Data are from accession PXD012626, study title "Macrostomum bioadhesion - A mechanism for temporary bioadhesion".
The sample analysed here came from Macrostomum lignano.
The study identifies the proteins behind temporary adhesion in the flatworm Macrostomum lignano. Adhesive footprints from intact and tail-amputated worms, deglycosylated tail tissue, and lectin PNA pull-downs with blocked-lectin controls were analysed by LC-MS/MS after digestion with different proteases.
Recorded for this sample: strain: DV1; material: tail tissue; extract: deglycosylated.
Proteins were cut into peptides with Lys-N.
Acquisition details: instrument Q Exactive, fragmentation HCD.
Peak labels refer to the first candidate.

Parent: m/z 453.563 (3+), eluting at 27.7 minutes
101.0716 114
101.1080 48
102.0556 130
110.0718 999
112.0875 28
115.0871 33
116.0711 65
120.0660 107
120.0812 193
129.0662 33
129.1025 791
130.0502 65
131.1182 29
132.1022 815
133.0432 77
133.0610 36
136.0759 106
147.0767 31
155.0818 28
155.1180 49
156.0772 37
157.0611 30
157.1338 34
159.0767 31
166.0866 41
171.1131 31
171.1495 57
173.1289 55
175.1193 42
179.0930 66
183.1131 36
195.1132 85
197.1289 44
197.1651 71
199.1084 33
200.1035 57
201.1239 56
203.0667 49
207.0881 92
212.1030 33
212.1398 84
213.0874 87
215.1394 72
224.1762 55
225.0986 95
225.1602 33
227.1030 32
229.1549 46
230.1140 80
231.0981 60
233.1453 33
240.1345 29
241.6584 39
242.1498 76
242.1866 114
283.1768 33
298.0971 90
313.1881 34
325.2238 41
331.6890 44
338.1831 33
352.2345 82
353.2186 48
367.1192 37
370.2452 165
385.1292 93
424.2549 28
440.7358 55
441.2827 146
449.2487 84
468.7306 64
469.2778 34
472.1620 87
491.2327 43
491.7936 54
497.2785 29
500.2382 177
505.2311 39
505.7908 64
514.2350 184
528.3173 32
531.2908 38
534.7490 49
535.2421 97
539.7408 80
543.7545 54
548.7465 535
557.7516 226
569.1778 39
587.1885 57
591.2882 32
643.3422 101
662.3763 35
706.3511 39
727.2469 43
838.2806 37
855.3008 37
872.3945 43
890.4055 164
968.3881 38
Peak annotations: 132.1022 is y1, 469.2778 is y4, 242.1866 is b2, 370.2452 is b3, 441.2827 is b4, 528.3173 is b5, 643.3422 is b6, 890.4055 is b8, 514.2350 is b9(2+), 557.7516 is b10(2+), 224.1762 is b2-H2O, 225.1602 is b2-NH3, 352.2345 is b3-H2O, 353.2186 is b3-NH3, 424.2549 is b4-NH3, 212.1398 is b4-H2O(2+), 872.3945 is b8-H2O, 505.2311 is b9-H2O(2+), 548.7465 is b10-H2O(2+), 101.1080 is a1, 159.0767 is int. AS, 173.1289 is int. SL-CO, 183.1131 is int. SL-H2O, 200.1035 is int. QA, 201.1239 is int. SL, 203.0667 is int. SD, 207.0881 is int. HS-H2O, 225.0986 is int. HS, 242.1498 is int. LQ, 298.0971 is int. C[Carbamidomethyl]H, 313.1881 is int. LQA, 338.1831 is int. HSL, 367.1192 is int. SC[Carbamidomethyl]H-H2O, 385.1292 is int. SC[Carbamidomethyl]H, 472.1620 is int. SC[Carbamidomethyl]HS, 101.0716 is imm Q, 110.0718 is imm H, 133.0432 is imm C(cam)
Top hit: KLQASDSC[Carbamidomethyl]HSLL
Conf.: 99%
Modified residues: carbamidomethylation on C8
Molecular formula: C56H95N17O20S
Monoisotopic mass: 1357.6660 Da
Matched intensity: 55%
Bond coverage: 9 of 11
Stretches of unproven order: K1-L2, S7-C8